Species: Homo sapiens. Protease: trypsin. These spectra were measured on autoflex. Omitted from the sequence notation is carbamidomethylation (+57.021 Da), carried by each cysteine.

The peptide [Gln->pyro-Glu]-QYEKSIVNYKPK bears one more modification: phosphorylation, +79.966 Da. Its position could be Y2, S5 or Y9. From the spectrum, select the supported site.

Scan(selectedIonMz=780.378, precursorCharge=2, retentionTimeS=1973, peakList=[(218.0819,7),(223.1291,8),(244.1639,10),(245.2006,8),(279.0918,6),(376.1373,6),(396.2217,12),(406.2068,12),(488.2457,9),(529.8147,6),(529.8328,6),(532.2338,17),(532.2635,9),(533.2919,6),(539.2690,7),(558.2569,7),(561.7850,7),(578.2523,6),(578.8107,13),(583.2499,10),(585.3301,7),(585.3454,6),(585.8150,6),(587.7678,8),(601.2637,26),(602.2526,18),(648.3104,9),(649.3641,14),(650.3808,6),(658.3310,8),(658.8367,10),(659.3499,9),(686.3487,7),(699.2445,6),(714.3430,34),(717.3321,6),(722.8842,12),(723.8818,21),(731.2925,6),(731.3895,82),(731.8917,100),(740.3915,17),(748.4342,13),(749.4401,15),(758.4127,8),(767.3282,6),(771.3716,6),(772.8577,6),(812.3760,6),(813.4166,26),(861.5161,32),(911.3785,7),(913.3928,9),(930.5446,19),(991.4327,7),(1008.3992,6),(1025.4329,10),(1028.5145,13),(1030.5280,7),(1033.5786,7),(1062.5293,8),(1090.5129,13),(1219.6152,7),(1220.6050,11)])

The observation of b4 at 532.2338, y9++ at 578.8107 and y8 at 1028.5145 is consistent with S5 and inconsistent with Y2. S5, not Y9, is consistent with y5 at 649.3641, y6 at 748.4342 and y7 at 861.5161. The peptide is [Gln->pyro-Glu]-QYEKS[Phospho]IVNYKPK; the site is S5.

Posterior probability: 99%
Ions assigned:
731.89  p-H3PO4++ isotope
731.39  p-H3PO4++
714.34  b6-H3PO4
861.52  y7
813.42  b7-H3PO4
601.26  b5-H3PO4
930.54  y8-H3PO4
532.23  b4
649.36  y5
1028.51  y8
578.81  y9++
748.43  y6
1090.51  b9-H3PO4
406.21  internal NYK
658.84  b11-H3PO4++ isotope
244.16  y2
1025.43  b8
658.33  b11-H3PO4++
911.38  b7
771.37  p-H2O++
699.24  b5
1008.40  b8-NH3
529.81  y9-H3PO4++